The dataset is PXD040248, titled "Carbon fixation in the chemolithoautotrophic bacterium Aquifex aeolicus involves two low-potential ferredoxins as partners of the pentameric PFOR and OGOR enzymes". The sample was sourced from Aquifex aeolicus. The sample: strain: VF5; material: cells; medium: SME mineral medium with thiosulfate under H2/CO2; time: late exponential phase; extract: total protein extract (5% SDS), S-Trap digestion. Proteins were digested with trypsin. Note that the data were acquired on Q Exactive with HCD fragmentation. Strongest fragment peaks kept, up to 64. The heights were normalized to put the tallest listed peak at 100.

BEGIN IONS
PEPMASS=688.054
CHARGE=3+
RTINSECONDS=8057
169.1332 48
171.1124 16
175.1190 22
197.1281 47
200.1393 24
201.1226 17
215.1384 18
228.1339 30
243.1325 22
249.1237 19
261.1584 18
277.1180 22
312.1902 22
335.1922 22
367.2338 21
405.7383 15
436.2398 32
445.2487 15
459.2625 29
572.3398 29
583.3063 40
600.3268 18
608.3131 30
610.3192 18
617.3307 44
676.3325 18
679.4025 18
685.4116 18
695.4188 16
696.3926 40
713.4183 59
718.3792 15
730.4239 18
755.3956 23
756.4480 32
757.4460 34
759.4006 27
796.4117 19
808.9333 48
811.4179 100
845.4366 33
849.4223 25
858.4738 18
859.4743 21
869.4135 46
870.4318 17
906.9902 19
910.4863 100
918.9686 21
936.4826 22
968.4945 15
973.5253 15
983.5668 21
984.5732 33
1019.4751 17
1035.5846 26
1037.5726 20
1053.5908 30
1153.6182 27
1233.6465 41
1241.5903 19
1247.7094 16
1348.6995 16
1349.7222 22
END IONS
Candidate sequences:
  GATEIKIPVGSVVDIFTTSK (almost certain)
PTMs: none
Chemical formula: C93H156N22O30
Calculated mass: 2061.1358 Da
Protein's organism: Aquifex aeolicus
Measured neutral mass: 2061.140 Da
Order not fixed by the main ion series: G1-I7, G10-S11, T18-K20
Peak labels: y3 at 335.1922; int IPVG at 367.2338; b8++ at 405.7383; y4 at 436.2398; y5 at 583.3063; y6 at 696.3926; b7 at 713.4183; y7 at 811.4179; y8 at 910.4863; b11-H2O at 1035.5846; b11 at 1053.5908; y11 at 1153.6182; y13 at 1349.7222